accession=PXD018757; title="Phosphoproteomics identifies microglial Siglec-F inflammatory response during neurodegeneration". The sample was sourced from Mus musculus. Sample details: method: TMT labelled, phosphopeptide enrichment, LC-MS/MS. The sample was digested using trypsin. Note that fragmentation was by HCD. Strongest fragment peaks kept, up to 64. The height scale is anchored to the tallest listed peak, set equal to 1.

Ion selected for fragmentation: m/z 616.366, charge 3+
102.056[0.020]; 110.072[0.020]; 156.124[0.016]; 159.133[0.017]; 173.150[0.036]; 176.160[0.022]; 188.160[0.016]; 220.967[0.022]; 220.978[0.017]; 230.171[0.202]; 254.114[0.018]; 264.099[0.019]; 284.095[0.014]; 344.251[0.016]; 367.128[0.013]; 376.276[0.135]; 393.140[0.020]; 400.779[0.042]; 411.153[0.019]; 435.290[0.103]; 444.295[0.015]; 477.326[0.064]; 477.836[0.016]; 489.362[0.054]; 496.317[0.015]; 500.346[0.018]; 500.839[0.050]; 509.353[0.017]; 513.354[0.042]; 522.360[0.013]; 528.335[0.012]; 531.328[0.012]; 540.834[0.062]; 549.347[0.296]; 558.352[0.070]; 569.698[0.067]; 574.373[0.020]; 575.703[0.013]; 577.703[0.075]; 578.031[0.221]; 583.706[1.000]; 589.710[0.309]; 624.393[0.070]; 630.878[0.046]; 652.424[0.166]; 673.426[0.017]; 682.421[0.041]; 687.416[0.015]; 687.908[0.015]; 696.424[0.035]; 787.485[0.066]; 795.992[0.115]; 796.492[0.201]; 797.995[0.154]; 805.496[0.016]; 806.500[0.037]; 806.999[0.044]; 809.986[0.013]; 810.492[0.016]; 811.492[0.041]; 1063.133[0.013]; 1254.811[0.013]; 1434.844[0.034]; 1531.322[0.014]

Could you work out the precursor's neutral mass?
The expression (m/z − 1.00728) × 3 evaluates to 1846.076 Da.

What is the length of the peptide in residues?
Residue count: 9.

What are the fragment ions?
y1	376.276
y2	489.362
y3	652.424
b3^2+	400.779
y8-H3PO4^2+	682.421
b4-H3PO4^2+	435.290
b6-H3PO4^2+	549.347
b7-H3PO4^2+	630.878
b8-H3PO4^2+	687.416
p-H3PO4^3+	583.706
whole tag	230.171

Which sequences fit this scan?
(tmt)-RK(tmt)GS(ph)LDYLK(tmt)
Probability correct: 99%

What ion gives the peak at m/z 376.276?
The peak at m/z 376.276 is the ion y1, which here means the last residue (K), charge 1+.

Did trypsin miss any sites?
The enzyme failed to cut after R1 and K2, giving a count of 2.

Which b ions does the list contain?
b3.